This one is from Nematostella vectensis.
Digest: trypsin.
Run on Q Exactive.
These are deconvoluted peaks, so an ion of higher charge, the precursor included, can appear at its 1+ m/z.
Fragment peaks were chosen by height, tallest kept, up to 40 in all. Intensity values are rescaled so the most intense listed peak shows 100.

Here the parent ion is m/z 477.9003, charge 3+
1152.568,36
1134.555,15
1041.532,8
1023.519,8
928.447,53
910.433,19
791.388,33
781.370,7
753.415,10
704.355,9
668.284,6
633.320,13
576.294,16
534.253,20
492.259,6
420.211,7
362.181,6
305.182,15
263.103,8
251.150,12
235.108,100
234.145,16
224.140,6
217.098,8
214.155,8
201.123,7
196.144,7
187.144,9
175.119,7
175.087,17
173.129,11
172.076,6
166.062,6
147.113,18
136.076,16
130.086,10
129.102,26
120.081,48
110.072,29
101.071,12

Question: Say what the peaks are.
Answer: 147.113 -> y1, 234.145 -> y2, 305.182 -> y3, 420.211 -> y4, 534.253 -> y5, 633.320 -> y6, 704.355 -> y7, 791.388 -> y8, 928.447 -> y9, 1041.532 -> y10, 263.103 -> b2, 129.102 -> y1-H2O, 130.086 -> y1-NH3, 910.433 -> y9-H2O, 1023.519 -> y10-H2O, 1152.568 -> y11-NH3, 576.294 -> y11-H2O++, 235.108 -> a2, 251.150 -> IH internal, 101.071 -> immonium Q, 110.072 -> immonium H, 120.081 -> immonium F

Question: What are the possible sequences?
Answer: DFQIHSAVNDASK
Probability: 0.99
Alternatives: n/a

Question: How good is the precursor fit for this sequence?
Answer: Calculated m/z: 477.9003; error: 0.0 ppm.

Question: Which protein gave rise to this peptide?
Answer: Voltage-dependent anion-selective channel protein 2 (NEMVEDRAFT_v1g194326, A7SWS9), residues 178 to 190.

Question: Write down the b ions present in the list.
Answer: b2.

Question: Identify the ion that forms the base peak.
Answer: m/z 235.108 is identified as a2, representing the first 2 residues (DF), charge 1+, minus CO.